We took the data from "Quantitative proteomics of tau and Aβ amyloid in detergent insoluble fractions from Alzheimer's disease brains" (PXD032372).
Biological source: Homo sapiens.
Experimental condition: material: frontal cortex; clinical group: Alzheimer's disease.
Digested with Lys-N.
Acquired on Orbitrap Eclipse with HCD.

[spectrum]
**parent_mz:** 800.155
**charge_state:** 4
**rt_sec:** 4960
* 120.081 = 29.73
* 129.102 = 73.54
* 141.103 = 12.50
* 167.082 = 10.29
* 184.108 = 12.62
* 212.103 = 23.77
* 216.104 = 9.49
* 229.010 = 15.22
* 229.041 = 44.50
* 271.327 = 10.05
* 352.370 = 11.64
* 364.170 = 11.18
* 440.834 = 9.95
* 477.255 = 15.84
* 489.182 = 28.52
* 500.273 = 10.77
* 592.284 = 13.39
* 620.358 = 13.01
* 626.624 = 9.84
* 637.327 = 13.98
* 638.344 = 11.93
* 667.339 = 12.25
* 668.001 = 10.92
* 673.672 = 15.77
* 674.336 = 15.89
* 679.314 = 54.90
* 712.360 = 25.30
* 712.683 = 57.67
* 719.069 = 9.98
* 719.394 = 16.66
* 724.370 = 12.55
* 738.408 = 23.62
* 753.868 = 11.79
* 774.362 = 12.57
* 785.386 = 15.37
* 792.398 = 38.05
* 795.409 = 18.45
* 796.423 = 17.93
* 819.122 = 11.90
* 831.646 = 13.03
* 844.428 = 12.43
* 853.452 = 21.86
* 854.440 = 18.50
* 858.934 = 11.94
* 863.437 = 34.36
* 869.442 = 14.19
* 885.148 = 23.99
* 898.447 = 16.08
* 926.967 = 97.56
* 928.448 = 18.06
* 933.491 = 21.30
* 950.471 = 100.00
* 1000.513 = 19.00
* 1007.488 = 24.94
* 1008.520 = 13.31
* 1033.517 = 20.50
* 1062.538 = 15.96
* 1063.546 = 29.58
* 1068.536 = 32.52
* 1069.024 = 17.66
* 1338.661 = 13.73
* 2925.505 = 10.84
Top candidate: KK(cam)VADALTNAVAHVDDM(ox)PNALSALSDLHAH (15%); KKVAD(cam)ALTNAVAHVDDM(ox)PNALSALSDLHAH (15%)
Peak assignments (best match): y9+ at 950.471, b17++ at 926.967, y6+ at 679.314, y7+ at 792.398, y8+ at 863.437, y10+ at 1063.546, b20+++ at 712.360, b14++ at 738.408, b16++ at 853.452, y4+ at 477.255, b25+++ at 869.442, y5+ at 592.284, b12++ at 620.358, b16-H2O++ at 844.428, y3+ at 364.170